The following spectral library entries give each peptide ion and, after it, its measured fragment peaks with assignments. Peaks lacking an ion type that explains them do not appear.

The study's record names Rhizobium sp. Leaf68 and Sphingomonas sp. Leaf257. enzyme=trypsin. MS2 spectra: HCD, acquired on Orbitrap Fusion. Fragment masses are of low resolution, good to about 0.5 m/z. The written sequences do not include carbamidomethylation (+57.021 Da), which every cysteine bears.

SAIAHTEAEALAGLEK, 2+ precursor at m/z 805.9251
```text
110.19 4.7 "immonium H"
129.14 16.7 "y1-H2O"
147.12 14.5 "y1"
159.05 9.0 "b2"
258.12 19.5 "y2-H2O"
272.16 35.2 "b3"
276.13 26.3 "y2"
343.16 11.1 "b4"
389.26 10.0 "y3"
446.28 34.9 "y4"
462.18 4.7 "b5-H2O"
480.27 25.2 "b5"
517.27 23.8 "y5"
518.25 8.7 "y5 iso1"
547.80 16.0 "b11²⁺"
563.26 7.6 "b6-H2O"
581.30 21.9 "b6"
582.34 6.1 "b6 iso1"
625.84 43.4 "y12-H2O²⁺"
634.96 92.2 "y12²⁺"
661.51 38.3 "y13-H2O²⁺"
670.47 50.7 "y13²⁺"
692.31 5.4 "b7-H2O"
701.45 15.6 "y7"
702.51 8.7 "y7 iso1"
710.32 12.2 "b7"
711.25 5.0 "b7 iso1"
726.99 20.1 "y14²⁺"
781.49 12.2 "b8"
797.10 100.0 "precursor-H2O²⁺"
830.44 6.0 "y8"
901.44 20.6 "y9"
902.53 6.9 "y9 iso1"
910.34 7.5 "b9"
981.49 23.0 "b10"
982.52 7.5 "b10 iso1"
1030.55 43.3 "y10"
1031.56 11.4 "y10 iso1"
1094.57 11.5 "b11"
1131.61 34.3 "y11"
1132.59 13.8 "y11 iso1"
1268.57 5.4 "y12"
```
P(correct): 99%

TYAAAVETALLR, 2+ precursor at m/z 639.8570
```text
136.10 6.8 "immonium Y"
175.15 6.1 "y1"
237.11 100.0 "a2"
265.10 55.7 "b2"
288.20 4.5 "y2"
318.12 6.5 "b3-H2O"
336.20 41.7 "b3"
379.22 3.1 "a4"
389.17 9.3 "b4-H2O"
390.14 1.7 "b4-H2O iso1"
401.33 6.0 "y3"
402.17 1.3 "y3 iso1"
407.25 10.5 "b4"
450.35 4.0 "a5"
460.15 12.1 "b5-H2O"
472.32 7.6 "y4"
473.32 1.6 "y4 iso1"
478.16 6.6 "b5"
479.23 1.2 "b5 iso1"
559.34 2.7 "b6-H2O"
573.47 23.3 "y5"
574.43 2.9 "y5 iso1"
684.40 5.4 "y6-H2O"
685.35 1.7 "y6-H2O iso1"
702.44 54.7 "y6"
703.39 7.8 "y6 iso1"
783.47 2.5 "y7-H2O"
801.49 47.4 "y7"
802.43 11.3 "y7 iso1"
854.58 2.2 "y8-H2O"
872.57 43.8 "y8"
873.53 11.8 "y8 iso1"
943.61 41.5 "y9"
944.56 9.9 "y9 iso1"
1014.63 44.4 "y10"
1015.58 18.9 "y10 iso1"
```
P(correct): 99%

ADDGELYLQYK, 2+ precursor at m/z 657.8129
```text
129.10 24.3 "y1-H2O"
136.04 20.1 "immonium Y"
147.15 24.1 "y1"
159.08 39.7 "a2"
187.08 69.0 "b2"
284.11 13.1 "b3-H2O"
292.19 10.4 "y2-H2O"
302.11 48.5 "b3"
310.19 44.6 "y2"
341.19 12.7 "b4-H2O"
359.08 8.6 "b4"
414.26 10.3 "y6²⁺"
420.25 22.4 "y3-H2O"
421.27 25.7 "y3-NH3"
438.27 29.4 "y3"
488.17 14.1 "b5"
534.35 9.3 "y4-NH3"
551.37 63.8 "y4"
552.32 7.8 "y4 iso1"
601.24 10.1 "b6"
714.42 100.0 "y5"
715.45 18.7 "y5 iso1"
827.50 90.9 "y6"
828.49 24.0 "y6 iso1"
956.44 14.8 "y7"
1013.54 21.3 "y8"
1128.72 9.0 "y9"
```
P(correct): 99%

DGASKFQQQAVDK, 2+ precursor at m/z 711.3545
```text
129.12 52.5 "y1-H2O"
147.04 27.8 "y1"
173.10 14.2 "b2"
216.17 35.6 "a3"
226.19 12.2 "b3-H2O"
244.08 34.4 "b3"
262.17 56.3 "y2"
313.15 7.2 "b4-H2O"
331.14 14.6 "b4"
361.19 26.3 "y3"
459.24 10.3 "b5"
495.81 16.8 "b9²⁺"
531.21 15.3 "b10²⁺"
546.45 17.8 "y9²⁺"
560.27 15.6 "y5"
561.26 6.5 "y5 iso1"
588.31 10.0 "b6-H2O"
589.92 45.9 "y10²⁺"
606.29 17.4 "b6"
607.38 6.3 "b6 iso1"
625.50 14.6 "y11²⁺"
654.06 100.0 "y12²⁺"
688.41 14.3 "y6"
702.58 62.4 "precursor-H2O²⁺"
734.30 13.3 "b7"
799.43 12.7 "y7-NH3"
816.40 27.5 "y7"
817.45 11.3 "y7 iso1"
862.41 10.5 "b8"
963.52 73.8 "y8"
964.49 24.1 "y8 iso1"
990.54 8.1 "b9"
1061.51 10.8 "b10"
1091.58 10.8 "y9"
```
P(correct): 99%

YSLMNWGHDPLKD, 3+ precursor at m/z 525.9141
```text
136.11 100.0 "immonium Y"
159.07 3.4 "immonium W"
223.11 29.5 "a2"
233.14 4.1 "b2-H2O"
245.11 5.7 "y2-NH3"
251.11 10.0 "b2"
262.15 19.4 "y2"
346.21 4.7 "b3-H2O"
375.21 3.0 "y3"
472.31 26.0 "y4"
473.22 5.2 "y4 iso1"
484.34 2.8 "y8²⁺"
541.49 11.0 "y9²⁺"
587.35 6.1 "y5"
724.32 5.0 "y6"
781.43 11.1 "y7"
782.34 3.9 "y7 iso1"
967.46 6.1 "y8"
968.45 2.6 "y8 iso1"
1081.50 4.5 "y9"
1082.50 3.7 "y9 iso1"
```
P(correct): 99%

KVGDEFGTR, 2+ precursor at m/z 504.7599
```text
158.10 2.7 "y1-NH3"
175.11 10.3 "y1"
200.12 4.0 "a2"
210.18 4.2 "b2-H2O"
211.13 4.8 "b2-NH3"
228.16 6.3 "b2"
316.15 2.1 "y3-NH3"
333.26 4.9 "y3"
383.12 2.3 "b4-NH3"
400.21 3.8 "b4"
480.33 13.5 "y4"
481.39 2.0 "y4 iso1"
591.33 2.7 "y5-H2O"
609.33 24.4 "y5"
610.22 3.8 "y5 iso1"
659.37 3.9 "b6-NH3"
660.27 1.9 "b6-NH3 iso1"
707.35 2.3 "y6-NH3"
724.38 6.0 "y6"
763.37 2.1 "y7-H2O"
781.33 100.0 "y7"
782.36 17.3 "y7 iso1"
880.44 59.6 "y8"
881.39 10.3 "y8 iso1"
```
P(correct): 99%